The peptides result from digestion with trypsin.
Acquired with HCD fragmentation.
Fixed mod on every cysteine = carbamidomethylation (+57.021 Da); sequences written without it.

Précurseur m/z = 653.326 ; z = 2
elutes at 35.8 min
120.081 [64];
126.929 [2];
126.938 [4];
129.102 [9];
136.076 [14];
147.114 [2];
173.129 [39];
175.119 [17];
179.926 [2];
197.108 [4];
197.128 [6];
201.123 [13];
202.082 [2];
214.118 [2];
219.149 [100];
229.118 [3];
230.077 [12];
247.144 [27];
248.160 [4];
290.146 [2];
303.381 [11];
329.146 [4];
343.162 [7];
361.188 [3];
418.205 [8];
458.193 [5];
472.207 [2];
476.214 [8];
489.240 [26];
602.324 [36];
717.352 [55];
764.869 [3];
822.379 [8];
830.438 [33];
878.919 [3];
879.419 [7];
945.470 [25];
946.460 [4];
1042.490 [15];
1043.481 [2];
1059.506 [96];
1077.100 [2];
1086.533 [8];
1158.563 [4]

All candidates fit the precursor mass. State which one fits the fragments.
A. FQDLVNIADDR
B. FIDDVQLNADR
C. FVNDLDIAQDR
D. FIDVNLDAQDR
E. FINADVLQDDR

FVNDLDIAQDR, option C.

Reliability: firm
What each peak is:
* 120.081 = immonium F
* 175.119 = y1
* 201.123 = internal-DL-CO
* 202.082 = internal-ND-CO
* 214.118 = internal-VN
* 219.149 = a2
* 229.118 = internal-DL
* 230.077 = internal-ND
* 247.144 = b2
* 290.146 = y2
* 329.146 = internal-VND
* 343.162 = internal-NDL
* 361.188 = b3
* 418.205 = y3
* 476.214 = b4
* 489.240 = y4
* 602.324 = y5
* 717.352 = y6
* 830.438 = y7
* 945.470 = y8
* 1042.490 = y9-NH3
* 1059.506 = y9
* 1158.563 = y10